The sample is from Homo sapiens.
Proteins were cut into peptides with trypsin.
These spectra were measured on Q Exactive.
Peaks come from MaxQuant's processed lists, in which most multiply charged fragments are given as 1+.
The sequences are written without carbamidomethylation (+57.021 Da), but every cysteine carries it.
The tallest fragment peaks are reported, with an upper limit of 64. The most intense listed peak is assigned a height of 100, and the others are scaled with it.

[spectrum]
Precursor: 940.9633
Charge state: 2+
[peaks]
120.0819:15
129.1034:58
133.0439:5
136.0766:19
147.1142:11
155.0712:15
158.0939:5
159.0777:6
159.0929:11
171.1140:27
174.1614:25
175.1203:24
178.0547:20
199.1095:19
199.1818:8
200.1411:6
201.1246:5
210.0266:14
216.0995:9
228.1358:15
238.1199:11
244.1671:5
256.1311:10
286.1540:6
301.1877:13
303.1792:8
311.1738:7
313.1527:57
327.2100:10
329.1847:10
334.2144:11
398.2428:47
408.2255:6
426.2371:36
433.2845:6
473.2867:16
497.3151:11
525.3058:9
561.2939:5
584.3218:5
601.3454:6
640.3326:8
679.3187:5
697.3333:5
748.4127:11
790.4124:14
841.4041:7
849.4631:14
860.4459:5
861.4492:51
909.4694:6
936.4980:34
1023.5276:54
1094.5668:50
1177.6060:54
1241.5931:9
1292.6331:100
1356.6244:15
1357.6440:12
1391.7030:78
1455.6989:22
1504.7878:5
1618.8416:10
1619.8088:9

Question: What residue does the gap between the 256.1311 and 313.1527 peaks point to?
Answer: The gap equals 57.0216 and corresponds to glycine (G), which has a residue mass of 57.0215.

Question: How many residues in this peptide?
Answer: 18 amino acid residues.

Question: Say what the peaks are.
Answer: y(1) +R at 175.1203; y(2) +Q at 303.1792; y(4) +GI at 473.2867; y(5) +Q at 601.3454; y(6) +F at 748.4127; y(7) +T at 849.4631; y(8) +S at 936.4980; y(9) +S at 1023.5276; y(10) +A at 1094.5668; y(11) +M[+15.9949] at 1241.5931; y(12) +D at 1356.6244; y(13) +V at 1455.6989; b(2) +PT at 199.1095; b(3) +G at 256.1311; b(4) +G at 313.1527; b(5) +I at 426.2371; b(6) +V at 525.3058; b(7) +D at 640.3326; y(1)-17 at 158.0939; y(2)-17 at 286.1540; y(5)-17 at 584.3218; y(11)-64 at 1177.6060; y(12)-64 at 1292.6331; y(13)-64 at 1391.7030; y(14)-64 at 1504.7878; b(3)-18 at 238.1199; b(5)-18 at 408.2255; a(2) at 171.1140; a(3) at 228.1358; a(5) at 398.2428; a(6) at 497.3151; int(TG) at 159.0777; int(TGG) at 216.0995; int(TGGI) at 329.1847; Imm-F at 120.0819

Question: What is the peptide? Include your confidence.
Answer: PTGGIVDM[+15.9949]ASSTFQGIQR
Confidence in the match: 99%

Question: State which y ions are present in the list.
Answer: y1, y2, y4, y5, y6, y7, y8, y9, y10, y11, y12 and y13.

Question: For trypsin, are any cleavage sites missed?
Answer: None present.